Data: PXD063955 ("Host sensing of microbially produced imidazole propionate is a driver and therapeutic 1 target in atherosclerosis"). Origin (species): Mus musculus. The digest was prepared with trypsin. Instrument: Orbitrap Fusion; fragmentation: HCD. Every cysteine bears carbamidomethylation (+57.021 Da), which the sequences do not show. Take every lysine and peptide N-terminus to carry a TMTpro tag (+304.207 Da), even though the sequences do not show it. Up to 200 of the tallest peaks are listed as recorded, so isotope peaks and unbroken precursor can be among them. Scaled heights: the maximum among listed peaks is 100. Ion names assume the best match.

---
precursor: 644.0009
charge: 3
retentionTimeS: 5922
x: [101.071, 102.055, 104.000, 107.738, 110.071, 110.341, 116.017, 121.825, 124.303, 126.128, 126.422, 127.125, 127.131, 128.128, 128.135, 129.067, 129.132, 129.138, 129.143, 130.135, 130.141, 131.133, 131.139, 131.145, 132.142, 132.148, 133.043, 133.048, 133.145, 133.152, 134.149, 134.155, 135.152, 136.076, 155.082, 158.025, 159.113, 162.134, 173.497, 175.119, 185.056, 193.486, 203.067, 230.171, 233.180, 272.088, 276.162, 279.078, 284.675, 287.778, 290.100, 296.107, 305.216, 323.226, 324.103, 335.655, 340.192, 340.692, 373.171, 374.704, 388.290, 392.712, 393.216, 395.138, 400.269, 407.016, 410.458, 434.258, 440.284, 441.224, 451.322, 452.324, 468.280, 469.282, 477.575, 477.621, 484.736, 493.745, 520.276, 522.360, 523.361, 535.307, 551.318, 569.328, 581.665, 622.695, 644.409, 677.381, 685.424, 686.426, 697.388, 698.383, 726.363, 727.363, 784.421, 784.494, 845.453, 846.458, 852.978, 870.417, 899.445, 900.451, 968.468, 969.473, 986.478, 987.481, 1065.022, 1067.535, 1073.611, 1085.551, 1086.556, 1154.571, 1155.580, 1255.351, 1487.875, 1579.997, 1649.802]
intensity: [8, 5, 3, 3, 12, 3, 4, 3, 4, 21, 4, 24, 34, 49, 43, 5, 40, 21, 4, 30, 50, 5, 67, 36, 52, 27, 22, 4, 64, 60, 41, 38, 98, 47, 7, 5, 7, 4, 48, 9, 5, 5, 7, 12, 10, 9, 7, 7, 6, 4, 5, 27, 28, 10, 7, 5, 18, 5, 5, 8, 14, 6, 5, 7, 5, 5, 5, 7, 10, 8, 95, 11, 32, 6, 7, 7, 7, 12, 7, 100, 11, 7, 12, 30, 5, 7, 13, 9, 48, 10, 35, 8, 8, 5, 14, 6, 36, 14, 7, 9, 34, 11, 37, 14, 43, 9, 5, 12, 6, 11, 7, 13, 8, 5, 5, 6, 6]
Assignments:
101.071	immonium Q
126.128	tag reporter
127.125	tag reporter
127.131	tag reporter
128.128	tag reporter
128.135	tag reporter
129.132	tag reporter
129.138	tag reporter
129.143	tag reporter
130.135	tag reporter
130.141	tag reporter
131.133	tag reporter
131.139	tag reporter
131.145	tag reporter
132.142	tag reporter
132.148	tag reporter
133.043	immonium C(cam)
133.145	tag reporter
133.152	tag reporter
134.149	tag reporter
134.155	tag reporter
135.152	tag reporter
136.076	immonium Y
185.056	internal SN[Deamidated]-H2O
203.067	internal SN[Deamidated]
272.088	internal SN[Deamidated]S-H2O
290.100	internal SN[Deamidated]S
296.107	internal CY-CO
305.216	intact tag
324.103	internal CY
395.138	internal CYA
440.284	a1
451.322	y1
452.324	y1 iso1
468.280	b1
469.282	b1 iso1
522.360	y2
523.361	y2 iso1
551.318	b2-H2O
569.328	b2
685.424	y3
686.426	y3 iso1
697.388	b3
784.421	b4
845.453	y4
846.458	y4 iso1
899.445	b5
900.451	b5 iso1
968.468	b6-H2O
969.473	b6-H2O iso1
986.478	b6
987.481	b6 iso1
1067.535	b7-H2O
1085.551	b7
1086.556	b7 iso1
Candidate sequences:
1. YTQSN[Deamidated]SVCYAK [confident, 99%]
Monoisotopic mass: 1928.9799 Da
Intensity explained: 78%
Cleavages seen: 10 of 10
From protein: Bifunctional purine biosynthesis protein ATIC (Atic, Q9CWJ9)
Organism: Mus musculus
Residues whose order the peaks leave open: none